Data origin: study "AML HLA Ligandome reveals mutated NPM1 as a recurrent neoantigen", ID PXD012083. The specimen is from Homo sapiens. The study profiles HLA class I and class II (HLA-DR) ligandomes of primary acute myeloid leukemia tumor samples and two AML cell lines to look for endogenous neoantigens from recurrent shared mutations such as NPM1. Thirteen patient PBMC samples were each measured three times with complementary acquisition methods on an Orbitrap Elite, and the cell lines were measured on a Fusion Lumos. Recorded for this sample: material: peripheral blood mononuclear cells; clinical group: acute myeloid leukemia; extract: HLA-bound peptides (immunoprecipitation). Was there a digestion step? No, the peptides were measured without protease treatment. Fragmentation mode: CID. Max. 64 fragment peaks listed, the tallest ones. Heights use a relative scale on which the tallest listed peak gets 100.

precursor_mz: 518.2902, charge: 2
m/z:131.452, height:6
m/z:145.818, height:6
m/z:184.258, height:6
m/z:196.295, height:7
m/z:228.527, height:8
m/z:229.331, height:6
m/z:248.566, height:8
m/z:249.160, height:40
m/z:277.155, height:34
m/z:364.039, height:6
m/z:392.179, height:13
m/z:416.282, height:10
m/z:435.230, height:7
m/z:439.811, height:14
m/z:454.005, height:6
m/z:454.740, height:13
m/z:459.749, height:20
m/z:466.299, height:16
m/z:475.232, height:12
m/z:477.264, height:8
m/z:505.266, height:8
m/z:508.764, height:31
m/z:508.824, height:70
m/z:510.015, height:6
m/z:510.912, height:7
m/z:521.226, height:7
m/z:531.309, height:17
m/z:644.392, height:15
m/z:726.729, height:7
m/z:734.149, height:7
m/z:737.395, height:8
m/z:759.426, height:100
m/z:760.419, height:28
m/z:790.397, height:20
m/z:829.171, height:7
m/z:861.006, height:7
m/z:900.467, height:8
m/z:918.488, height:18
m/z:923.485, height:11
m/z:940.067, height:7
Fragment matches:
ion	m/z
y4+	416.282
y5+	531.309
y6+	644.392
y7+	759.426
b2+	277.155
b3+	392.179
b4+	505.266
b7+	790.397
b8+	918.488
b8++	459.749
b8-H2O+	900.467
a2+	249.160
Best hit: LYDIDVAKV
Reliability: near certain
Other contenders: none found
PTMs: none | Formula: C48H78N10O15 | Theoretical neutral mass: 1034.5648 Da | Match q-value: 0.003 | Protein match: Large ribosomal subunit protein uL23 (RPL23A, P62750) | Organism: Homo sapiens